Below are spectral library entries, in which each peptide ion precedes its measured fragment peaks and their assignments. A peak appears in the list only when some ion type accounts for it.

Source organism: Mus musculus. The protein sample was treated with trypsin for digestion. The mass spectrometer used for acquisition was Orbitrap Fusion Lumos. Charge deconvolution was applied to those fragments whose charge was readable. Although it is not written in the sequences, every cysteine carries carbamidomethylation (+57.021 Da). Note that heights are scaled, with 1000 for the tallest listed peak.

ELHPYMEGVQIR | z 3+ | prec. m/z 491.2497
136.08: 395 <imm. Y>
158.09: 129 <y1-17>
175.12: 383 <y1>
215.14: 128 <a2>
235.12: 130 <internal HP>
261.12: 101 <internal PY>
288.20: 244 <y2>
341.22: 148 <internal VQI>
362.18: 411 <b3-18>
380.19: 480 <b3>
399.23: 187 <y3-17>
416.26: 855 <y3>
515.33: 886 <y4>
572.35: 1000 <y5>
622.30: 545 <b5-18>
640.31: 319 <b5>
683.39: 242 <y6-18>
701.39: 532 <y6>
753.34: 170 <b6-18>
771.35: 113 <b6>
957.42: 144 <b8>
Posterior probability: 0.99